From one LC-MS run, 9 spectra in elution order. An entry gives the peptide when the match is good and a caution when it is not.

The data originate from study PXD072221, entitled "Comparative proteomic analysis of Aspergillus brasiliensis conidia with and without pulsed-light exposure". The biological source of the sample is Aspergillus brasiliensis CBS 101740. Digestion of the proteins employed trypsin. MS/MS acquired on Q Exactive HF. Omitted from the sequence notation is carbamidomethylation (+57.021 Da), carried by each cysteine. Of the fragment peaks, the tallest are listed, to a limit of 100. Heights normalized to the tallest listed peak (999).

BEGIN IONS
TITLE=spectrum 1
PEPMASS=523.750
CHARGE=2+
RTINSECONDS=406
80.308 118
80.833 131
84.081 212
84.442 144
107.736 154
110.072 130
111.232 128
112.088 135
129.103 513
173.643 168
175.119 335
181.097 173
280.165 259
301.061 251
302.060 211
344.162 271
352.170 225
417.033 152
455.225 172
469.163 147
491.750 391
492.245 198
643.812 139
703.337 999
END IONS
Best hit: M[Oxidation]PVPENTSR
Confidence: 80%
Assigned peaks: 112.088 = immonium R-NH3 | 175.119 = y1 | 181.097 = b2-CH4SO | 280.165 = b3-CH4SO | 344.162 = b3 | 352.170 = y6++ | 491.750 = prec-CH4SO++ | 703.337 = y6

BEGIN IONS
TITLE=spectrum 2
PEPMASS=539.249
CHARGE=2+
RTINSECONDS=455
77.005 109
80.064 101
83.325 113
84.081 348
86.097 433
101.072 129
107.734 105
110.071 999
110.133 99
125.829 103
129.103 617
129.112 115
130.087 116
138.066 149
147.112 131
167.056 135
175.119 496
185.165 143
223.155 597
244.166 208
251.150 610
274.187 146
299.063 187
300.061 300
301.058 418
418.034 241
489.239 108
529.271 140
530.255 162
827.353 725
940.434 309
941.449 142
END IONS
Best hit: HLTESYGDR
Confidence: 85%
Mods: none | Elemental formula: C45H68N14O17 | Theoretical neutral mass: 1076.4887 Da | Cleavages seen: 3 of 8
Assigned peaks: 86.097 = immonium L/I | 110.071 = immonium H | 175.119 = y1 | 223.155 = a2 | 251.150 = b2 | 530.255 = prec-H2O++ | 827.353 = y7 | 940.434 = y8

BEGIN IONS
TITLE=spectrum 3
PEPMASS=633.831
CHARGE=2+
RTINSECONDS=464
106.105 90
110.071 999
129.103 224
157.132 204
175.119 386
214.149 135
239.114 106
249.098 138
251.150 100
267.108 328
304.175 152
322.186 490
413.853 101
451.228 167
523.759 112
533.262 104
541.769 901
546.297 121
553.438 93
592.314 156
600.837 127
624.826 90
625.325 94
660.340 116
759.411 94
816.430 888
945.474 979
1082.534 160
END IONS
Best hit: ALHEGVNNGTVR
Confidence: 99%
Mods: none | Elemental formula: C52H87N19O18 | Theoretical neutral mass: 1265.6476 Da | Cleavages seen: 7 of 11
Assigned peaks: 110.071 = immonium H | 157.132 = a2 | 175.119 = y1 | 239.114 = int. HE-CO | 249.098 = int. HE-H2O | 251.150 = int. LH | 267.108 = int. HE | 304.175 = b3-H2O | 322.186 = b3 | 451.228 = b4 | 533.262 = y10-NH3++ | 541.769 = y10++ | 546.297 = y5 | 624.826 = prec-H2O++ | 625.325 = prec-NH3++ | 660.340 = y6 | 759.411 = y7 | 816.430 = y8 | 945.474 = y9 | 1082.534 = y10

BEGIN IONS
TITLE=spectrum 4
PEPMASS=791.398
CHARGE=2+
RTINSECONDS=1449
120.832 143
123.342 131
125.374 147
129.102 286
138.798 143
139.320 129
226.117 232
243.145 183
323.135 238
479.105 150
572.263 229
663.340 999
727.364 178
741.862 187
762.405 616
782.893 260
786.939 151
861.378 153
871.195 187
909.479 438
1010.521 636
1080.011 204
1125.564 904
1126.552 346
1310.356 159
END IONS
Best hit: VDNKDTFVGSTVSGR
Confidence: 90%
Mods: none | Elemental formula: C66H108N20O25 | Theoretical neutral mass: 1580.7794 Da | Cleavages seen: 6 of 14
Assigned peaks: 243.145 = int. NK | 572.263 = b5 | 663.340 = y7 | 741.862 = y14++ | 762.405 = y8 | 782.893 = prec-NH3++ | 909.479 = y9 | 1010.521 = y10 | 1125.564 = y11

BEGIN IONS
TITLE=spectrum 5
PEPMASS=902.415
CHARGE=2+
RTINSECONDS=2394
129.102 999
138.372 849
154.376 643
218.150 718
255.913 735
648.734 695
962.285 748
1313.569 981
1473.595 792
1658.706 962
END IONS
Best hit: GFRFETETDTECIAK
Confidence: 60%
Assigned peaks: 129.102 = y1-H2O | 218.150 = y2 | 1313.569 = b11 | 1473.595 = b12

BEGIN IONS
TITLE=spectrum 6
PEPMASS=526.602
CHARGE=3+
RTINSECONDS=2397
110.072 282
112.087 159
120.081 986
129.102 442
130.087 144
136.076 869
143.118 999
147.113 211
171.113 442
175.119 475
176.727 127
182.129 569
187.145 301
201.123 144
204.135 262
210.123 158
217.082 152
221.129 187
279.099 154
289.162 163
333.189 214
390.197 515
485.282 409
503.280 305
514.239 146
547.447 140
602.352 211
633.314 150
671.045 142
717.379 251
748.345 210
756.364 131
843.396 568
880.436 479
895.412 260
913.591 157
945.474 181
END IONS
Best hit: SRLQPTFDEITDR
Confidence: 90%
Mods: none | Elemental formula: C67H108N20O24 | Theoretical neutral mass: 1576.7845 Da | Cleavages seen: 5 of 12
Assigned peaks: 112.087 = immonium R-NH3 | 120.081 = immonium F | 175.119 = y1 | 333.189 = b6-H2O++ | 485.282 = b4 | 633.314 = y5 | 748.345 = y6 | 895.412 = y7 | 945.474 = b8
Further peaks fit a co-eluting peptide: AVYDVIGEGK, charge 2, m/z 525.78; its peaks: 147.113 = y1 | 171.113 = b2 | 204.135 = y2 | 390.197 = y4 | 503.280 = y5 | 602.352 = y6 | 717.379 = y7 | 880.436 = y8

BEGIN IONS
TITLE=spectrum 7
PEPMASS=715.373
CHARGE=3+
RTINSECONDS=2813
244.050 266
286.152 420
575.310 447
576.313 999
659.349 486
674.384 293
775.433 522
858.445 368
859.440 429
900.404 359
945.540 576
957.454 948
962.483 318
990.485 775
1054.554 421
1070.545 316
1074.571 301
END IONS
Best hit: ERPEGPFSGLEGLTVNKEGK
Confidence: 90%
Mods: none | Elemental formula: C93H150N26O32 | Theoretical neutral mass: 2143.0909 Da | Cleavages seen: 8 of 19
Assigned peaks: 286.152 = b2 | 575.310 = y5 | 674.384 = y6 | 775.433 = y7 | 900.404 = b8 | 945.540 = y9 | 957.454 = b9 | 962.483 = b18-NH3++ | 990.485 = b19-H2O++ | 1070.545 = b10 | 1074.571 = y10

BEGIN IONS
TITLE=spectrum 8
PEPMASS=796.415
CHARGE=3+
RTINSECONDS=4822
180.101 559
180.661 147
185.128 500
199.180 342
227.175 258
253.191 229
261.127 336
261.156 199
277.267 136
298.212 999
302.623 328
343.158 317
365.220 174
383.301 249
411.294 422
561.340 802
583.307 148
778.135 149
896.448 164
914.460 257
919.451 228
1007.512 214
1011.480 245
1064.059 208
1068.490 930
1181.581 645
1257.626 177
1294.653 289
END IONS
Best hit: IM[Oxidation]ISVSGIQADLRDVSYYVNK
Confidence: 60%
Assigned peaks: 261.127 = b2 | 261.156 = y2 | 914.460 = y16++ | 1007.512 = y18++ | 1064.059 = b19++
Further peaks fit a co-eluting peptide: IAIIIGDGYDPVAFK, charge 2, m/z 796.44; its peaks: 185.128 = b2 | 298.212 = b3 | 365.220 = y3 | 411.294 = b4 | 561.340 = y5 | 896.448 = y8 | 1011.480 = y9 | 1181.581 = y11

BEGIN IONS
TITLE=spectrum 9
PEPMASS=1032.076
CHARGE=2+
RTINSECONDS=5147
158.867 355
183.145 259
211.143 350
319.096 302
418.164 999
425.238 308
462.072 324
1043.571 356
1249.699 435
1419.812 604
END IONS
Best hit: [Acetyl]-M[Oxidation]EVLLGITGKDFVILAASK
Confidence: 60%
Assigned peaks: 319.096 = b2 | 418.164 = b3 | 1249.699 = y12 | 1419.812 = y14